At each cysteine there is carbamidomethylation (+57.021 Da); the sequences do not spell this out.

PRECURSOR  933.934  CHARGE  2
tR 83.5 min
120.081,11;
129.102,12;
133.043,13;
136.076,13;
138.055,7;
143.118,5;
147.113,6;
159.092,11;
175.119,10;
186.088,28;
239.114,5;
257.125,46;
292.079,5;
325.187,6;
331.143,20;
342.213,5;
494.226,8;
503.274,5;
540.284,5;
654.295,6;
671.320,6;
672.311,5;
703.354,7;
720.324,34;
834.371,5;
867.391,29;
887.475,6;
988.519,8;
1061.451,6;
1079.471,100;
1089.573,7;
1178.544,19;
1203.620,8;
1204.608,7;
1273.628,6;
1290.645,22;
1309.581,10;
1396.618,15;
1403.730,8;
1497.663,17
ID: ANALTSMVPDFPESMEK
Assignment confidence: 0.99
Formula: C80H127N19O28S2
Calculated monoisotopic mass: 1865.8539 Da
Explained intensity: 63%
Backbone bonds with an ion: 11 of 16
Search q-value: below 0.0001
Residues whose order the peaks leave open: A1-N2, P9-D10, P12-E13, S14-E16
Ions assigned:
Imm-F 120.081
y1-H2O 129.102
y1 147.113
b2 186.088
b3-H2O 239.114
b3 257.125
y4 494.226
b7-H2O 671.320
y6 720.324
y7 867.391
y9 1079.471
y10 1178.544
y11 1309.581
y12 1396.618
y13 1497.663
Probably mixed in: AVCMLSNTTAIAEAWAR (2+), giving y1 175.119, b3 331.143, y4 503.274, y6 703.354, y8 887.475, y9 988.519, y10 1089.573, y11 1203.620, y12 1290.645, y13 1403.730

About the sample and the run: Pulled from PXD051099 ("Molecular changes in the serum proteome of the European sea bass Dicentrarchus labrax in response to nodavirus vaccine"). Taxon: Dicentrarchus labrax. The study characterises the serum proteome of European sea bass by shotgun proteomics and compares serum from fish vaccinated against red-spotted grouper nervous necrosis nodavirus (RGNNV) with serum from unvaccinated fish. Sample details: material: blood serum. The digesting enzyme was trypsin. Data were collected on Orbitrap Exploris 480.